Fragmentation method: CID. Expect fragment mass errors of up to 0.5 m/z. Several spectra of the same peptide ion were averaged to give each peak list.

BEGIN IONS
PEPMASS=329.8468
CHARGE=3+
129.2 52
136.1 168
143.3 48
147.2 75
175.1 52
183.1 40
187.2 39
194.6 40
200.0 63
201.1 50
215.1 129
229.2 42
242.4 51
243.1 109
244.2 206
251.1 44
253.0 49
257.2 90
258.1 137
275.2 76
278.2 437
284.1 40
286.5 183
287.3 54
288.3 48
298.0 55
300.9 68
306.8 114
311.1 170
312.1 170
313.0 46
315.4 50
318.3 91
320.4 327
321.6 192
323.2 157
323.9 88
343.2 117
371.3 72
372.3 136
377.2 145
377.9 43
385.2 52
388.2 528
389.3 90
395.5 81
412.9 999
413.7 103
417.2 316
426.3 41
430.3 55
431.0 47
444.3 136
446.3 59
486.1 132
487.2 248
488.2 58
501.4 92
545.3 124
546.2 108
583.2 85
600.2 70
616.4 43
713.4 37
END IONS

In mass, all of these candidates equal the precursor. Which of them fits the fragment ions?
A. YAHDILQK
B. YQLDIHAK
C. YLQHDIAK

Choose A, YAHDILQK.

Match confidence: 0.99
Assignments: 136.1 imm. Y; 147.2 y1; 244.2 b4++; 257.2 y2-H2O; 258.1 y2-NH3; 275.2 y2; 323.9 p-H2O+++; 372.3 b3; 377.2 y6++; 388.2 y3; 389.3 y3 isotope; 412.9 y7++; 487.2 b4; 488.2 b4 isotope; 501.4 y4; 600.2 b5; 616.4 y5; 713.4 b6